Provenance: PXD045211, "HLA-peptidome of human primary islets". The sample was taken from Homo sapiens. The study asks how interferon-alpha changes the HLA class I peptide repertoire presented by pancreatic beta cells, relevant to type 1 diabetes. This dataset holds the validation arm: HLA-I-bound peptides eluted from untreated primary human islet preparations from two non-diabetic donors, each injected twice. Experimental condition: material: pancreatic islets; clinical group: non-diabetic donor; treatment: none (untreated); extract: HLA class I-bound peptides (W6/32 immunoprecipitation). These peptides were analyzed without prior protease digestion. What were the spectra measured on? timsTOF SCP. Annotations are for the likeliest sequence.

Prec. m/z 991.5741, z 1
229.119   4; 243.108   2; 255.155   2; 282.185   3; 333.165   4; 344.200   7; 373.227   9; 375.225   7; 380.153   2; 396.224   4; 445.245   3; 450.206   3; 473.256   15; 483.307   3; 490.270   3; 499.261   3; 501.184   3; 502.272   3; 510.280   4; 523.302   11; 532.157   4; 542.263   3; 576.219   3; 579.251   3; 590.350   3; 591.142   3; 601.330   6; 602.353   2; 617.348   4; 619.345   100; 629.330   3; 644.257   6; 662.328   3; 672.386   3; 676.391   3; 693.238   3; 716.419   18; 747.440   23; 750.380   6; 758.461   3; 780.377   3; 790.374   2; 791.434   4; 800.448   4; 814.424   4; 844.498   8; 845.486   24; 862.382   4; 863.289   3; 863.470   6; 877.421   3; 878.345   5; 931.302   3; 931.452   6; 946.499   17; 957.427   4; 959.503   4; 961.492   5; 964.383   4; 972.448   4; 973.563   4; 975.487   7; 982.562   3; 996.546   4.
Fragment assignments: 229.119 = int. VE, 344.200 = int. PFV, 373.227 = b3, 375.225 = y3, 601.330 = y5-H2O, 617.348 = b5, 619.345 = y5, 716.419 = b6, 747.440 = y6, 844.498 = y7, 973.563 = prec-H2O
ID: FPKPFVEK
Certainty: 0.99
Elemental formula: C50H74N10O11
Theoretical neutral mass: 990.5539 Da
Error: +13.1 ppm
Matched intensity: 44%
Backbone bonds with an ion: 5 of 7
From protein: Inositol hexakisphosphate and diphosphoinositol-pentakisphosphate kinase 1 (PPIP5K1, Q6PFW1)
Observed mass: 990.567 Da